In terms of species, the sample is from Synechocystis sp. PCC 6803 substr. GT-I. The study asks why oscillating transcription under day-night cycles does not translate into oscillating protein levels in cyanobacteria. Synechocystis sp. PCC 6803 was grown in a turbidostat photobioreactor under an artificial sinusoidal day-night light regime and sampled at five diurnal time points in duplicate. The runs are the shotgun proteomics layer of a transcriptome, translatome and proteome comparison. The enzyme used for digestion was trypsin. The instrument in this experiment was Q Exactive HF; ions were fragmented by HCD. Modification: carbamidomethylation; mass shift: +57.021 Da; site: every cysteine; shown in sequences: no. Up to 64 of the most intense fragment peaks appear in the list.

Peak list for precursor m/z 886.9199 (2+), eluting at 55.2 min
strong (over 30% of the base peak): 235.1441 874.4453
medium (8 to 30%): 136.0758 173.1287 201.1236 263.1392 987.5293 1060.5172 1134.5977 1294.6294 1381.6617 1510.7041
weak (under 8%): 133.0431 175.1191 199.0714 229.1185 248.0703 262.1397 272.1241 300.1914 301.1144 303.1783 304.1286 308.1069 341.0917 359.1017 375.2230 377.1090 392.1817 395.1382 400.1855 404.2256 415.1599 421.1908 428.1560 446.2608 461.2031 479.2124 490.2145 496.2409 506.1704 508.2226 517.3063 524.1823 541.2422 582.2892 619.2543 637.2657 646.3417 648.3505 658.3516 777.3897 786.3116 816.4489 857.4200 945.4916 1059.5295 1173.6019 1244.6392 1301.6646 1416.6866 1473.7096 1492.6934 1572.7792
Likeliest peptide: YVESCFLPEMLTQR
Est. probability: 0.99
Modifications: only the fixed ones | Molecular formula: C78H121N19O24S2 | Theoretical neutral mass: 1771.8273 Da | Source protein: Long-chain acyl-[acyl-carrier-protein] reductase (sll0209, Q55687) | Location: 59-72 | Order not shown by the fragments: Y1-V2
Interpreted peaks: 175.1191 = y1, 303.1783 = y2, 404.2256 = y3, 517.3063 = y4, 648.3505 = y5, 777.3897 = y6, 874.4453 = y7, 987.5293 = y8, 1134.5977 = y9, 1294.6294 = y10, 1381.6617 = y11, 1510.7041 = y12, 263.1392 = b2, 392.1817 = b3, 479.2124 = b4, 786.3116 = b6, 857.4200 = y7-17, 1492.6934 = y12-18, 461.2031 = b4-18, 235.1441 = a2, 201.1236 = int VE-28, 229.1185 = int VE, 248.0703 = int SC, 308.1069 = int CF, 395.1382 = int SCF, 421.1908 = int CFL, 508.2226 = int SCFL, 524.1823 = int ESCF, 133.0431 = Imm-C(cam), 136.0758 = Imm-Y